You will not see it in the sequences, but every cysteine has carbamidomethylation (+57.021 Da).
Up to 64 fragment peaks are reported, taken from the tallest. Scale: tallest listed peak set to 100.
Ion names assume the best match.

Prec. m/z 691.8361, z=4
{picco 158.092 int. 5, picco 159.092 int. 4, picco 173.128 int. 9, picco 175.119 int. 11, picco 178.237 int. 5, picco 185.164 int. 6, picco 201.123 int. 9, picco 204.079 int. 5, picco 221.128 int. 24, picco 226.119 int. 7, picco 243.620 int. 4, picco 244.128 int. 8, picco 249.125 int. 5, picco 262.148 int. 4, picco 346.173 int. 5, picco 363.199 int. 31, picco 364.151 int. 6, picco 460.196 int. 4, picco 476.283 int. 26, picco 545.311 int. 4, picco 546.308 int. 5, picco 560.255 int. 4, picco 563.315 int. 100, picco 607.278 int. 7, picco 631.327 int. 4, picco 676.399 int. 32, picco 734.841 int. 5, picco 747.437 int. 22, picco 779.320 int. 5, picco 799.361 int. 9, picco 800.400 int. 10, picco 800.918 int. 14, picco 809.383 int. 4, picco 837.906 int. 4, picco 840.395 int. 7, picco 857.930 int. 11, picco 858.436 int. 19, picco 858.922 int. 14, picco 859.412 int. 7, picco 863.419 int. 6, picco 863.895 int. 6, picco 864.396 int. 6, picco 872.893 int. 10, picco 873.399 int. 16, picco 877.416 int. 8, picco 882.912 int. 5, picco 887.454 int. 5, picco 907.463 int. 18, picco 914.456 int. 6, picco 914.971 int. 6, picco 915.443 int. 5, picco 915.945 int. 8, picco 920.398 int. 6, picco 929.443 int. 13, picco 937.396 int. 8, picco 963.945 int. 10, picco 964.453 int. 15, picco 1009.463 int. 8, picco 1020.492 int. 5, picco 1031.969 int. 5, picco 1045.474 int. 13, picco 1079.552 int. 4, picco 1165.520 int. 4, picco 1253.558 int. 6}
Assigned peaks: y1 +R (175.119), y2 +S (262.148), y3 +T (363.199), y4 +I (476.283), y5 +S (563.315), y6 +L (676.399), y7 +A (747.437), y8 +C (907.463), y14^2+ (857.930), y19^2+ (1079.552), b2 +TF (249.125), b3 +D (364.151), b5 +KN(+0.98) (607.278), b7 +GD (779.320), b9 +GT (937.396), b11 +ID (1165.520), b13^2+ +FR (734.841), b14^2+ +E (799.361), b15^2+ +F (872.893), b16^2+ +I (929.443), b17^2+ +C (1009.463), y1-17 (158.092), y3-17 (346.173), y5-18 (545.311), b9-18^2+ (460.196), b15-18^2+ (863.895), b15-17^2+ (864.396), a2 (221.128), internal LS-28 (173.128), internal LS (201.123), internal DK (244.128), internal REFI (546.308), y14^2+ isotope (858.436), b15^2+ isotope (873.399)
Interpretation: TFDKN(+0.98)GDGTIDFREFICALSITSR (prob. 0.98)
Modified residues: deamidation on N5 | Monoisotopic mass: 2763.3174 Da | Intensity explained: 69% | Backbone bonds with an ion: 18 of 23 | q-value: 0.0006

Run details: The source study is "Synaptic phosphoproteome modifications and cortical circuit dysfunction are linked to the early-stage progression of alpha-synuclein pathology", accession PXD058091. The sample is from Mus musculus. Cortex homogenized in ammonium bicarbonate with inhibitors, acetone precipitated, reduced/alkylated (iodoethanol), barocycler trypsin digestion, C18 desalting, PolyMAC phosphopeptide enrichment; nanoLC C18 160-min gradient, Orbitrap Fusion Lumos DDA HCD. Sample details: strain: C57; material: sensorimotor cortex homogenate; treatment: alpha-synuclein preformed fibrils; time: 3 months post-injection; extract: phosphopeptide enrichment (PolyMAC). enzyme=trypsin. Setup: Orbitrap Fusion Lumos, HCD.